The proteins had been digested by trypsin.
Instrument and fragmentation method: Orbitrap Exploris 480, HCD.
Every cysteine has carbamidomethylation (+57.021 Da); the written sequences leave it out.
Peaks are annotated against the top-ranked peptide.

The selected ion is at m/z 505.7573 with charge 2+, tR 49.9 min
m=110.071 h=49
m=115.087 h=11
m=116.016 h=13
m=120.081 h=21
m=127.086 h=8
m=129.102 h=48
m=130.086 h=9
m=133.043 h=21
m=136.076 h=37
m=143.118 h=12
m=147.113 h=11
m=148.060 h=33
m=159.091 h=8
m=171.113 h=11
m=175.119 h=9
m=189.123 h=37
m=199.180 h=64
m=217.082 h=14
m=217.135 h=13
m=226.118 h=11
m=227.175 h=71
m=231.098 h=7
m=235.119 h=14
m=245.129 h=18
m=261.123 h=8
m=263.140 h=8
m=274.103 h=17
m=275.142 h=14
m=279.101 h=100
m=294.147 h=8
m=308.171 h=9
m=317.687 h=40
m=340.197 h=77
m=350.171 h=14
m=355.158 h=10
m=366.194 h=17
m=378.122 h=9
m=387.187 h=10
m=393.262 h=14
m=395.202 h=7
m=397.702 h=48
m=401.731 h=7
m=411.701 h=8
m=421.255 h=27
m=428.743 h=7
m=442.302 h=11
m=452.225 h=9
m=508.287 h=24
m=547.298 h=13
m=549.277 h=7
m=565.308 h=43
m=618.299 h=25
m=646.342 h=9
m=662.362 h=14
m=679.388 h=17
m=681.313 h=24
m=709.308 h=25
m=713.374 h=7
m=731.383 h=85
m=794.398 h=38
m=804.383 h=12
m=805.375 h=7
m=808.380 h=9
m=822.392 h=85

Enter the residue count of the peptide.
The peptide has 10 residues.

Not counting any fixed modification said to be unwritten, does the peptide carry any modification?
No, none to report.

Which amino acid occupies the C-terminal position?
Alanine, i.e. A.

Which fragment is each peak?
189.123 → y2
171.113 → b2
421.255 → b4
508.287 → b5
565.308 → b6
662.362 → b7
822.392 → b8
411.701 → b8²⁺
709.308 → y7-H2O
355.158 → y7-H2O²⁺
547.298 → b6-H2O
804.383 → b8-H2O
452.225 → b9-H2O²⁺
143.118 → a2
393.262 → a4
794.398 → a8
308.171 → int(GLH)
395.202 → int(GLHS)
110.071 → imm H
133.043 → imm C(cam)

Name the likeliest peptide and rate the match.
IGLHSGPCVA
Certainty: very high
Also possible: none

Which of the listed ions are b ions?
b2, b4, b5, b6, b7 and b8.

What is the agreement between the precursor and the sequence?
With a calculated m/z of 505.7580, the error comes to -1.4 ppm.